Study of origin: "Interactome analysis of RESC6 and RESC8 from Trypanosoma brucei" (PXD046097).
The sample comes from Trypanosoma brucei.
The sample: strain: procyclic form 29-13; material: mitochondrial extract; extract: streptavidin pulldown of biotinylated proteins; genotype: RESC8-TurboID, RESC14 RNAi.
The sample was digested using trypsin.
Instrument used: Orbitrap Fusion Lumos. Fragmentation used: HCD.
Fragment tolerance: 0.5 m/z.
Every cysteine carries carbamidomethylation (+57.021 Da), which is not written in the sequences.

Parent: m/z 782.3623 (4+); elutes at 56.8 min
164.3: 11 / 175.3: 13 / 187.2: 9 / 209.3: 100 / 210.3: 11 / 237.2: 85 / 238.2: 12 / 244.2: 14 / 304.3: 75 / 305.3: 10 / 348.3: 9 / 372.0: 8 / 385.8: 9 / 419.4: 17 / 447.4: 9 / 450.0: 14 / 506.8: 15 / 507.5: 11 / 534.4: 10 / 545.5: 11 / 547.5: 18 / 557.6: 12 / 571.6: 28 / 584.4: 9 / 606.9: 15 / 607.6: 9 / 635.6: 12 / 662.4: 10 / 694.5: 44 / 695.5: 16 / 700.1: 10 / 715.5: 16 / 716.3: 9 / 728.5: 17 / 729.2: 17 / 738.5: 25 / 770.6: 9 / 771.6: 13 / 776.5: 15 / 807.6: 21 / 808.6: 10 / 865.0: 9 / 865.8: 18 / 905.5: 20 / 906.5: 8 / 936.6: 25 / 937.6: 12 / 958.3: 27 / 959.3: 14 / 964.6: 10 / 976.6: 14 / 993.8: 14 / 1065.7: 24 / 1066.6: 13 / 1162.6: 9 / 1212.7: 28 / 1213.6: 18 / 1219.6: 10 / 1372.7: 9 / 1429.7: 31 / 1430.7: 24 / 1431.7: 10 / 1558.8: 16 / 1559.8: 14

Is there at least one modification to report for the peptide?
The answer is no.

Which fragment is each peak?
175.3 = y1, 209.3 = a2, 237.2 = b2, 304.3 = y2, 385.8 = b7++, 419.4 = y3, 447.4 = b4, 450.0 = b8++, 506.8 = b9++, 547.5 = y4, 571.6 = b10++, 584.4 = b5, 606.9 = b11++ or y9++, 635.6 = b12++, 694.5 = y5, 695.5 = y5 iso1, 700.1 = b13++, 715.5 = y11++, 728.5 = b14++, 770.6 = b7, 807.6 = y6, 808.6 = y6 iso1, 865.0 = y14++, 936.6 = y7, 937.6 = y7 iso1, 958.3 = y16++ or b18++, 993.8 = y17++, 1065.7 = y8, 1066.6 = y8 iso1, 1212.7 = y9 or b11, 1372.7 = y10, 1429.7 = y11, 1430.7 = y11 iso1, 1558.8 = y12, 1559.8 = y12 iso1

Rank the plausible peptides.
HVPLHGEQNEAGEGLEGCFEELFKDER
Probability: 0.99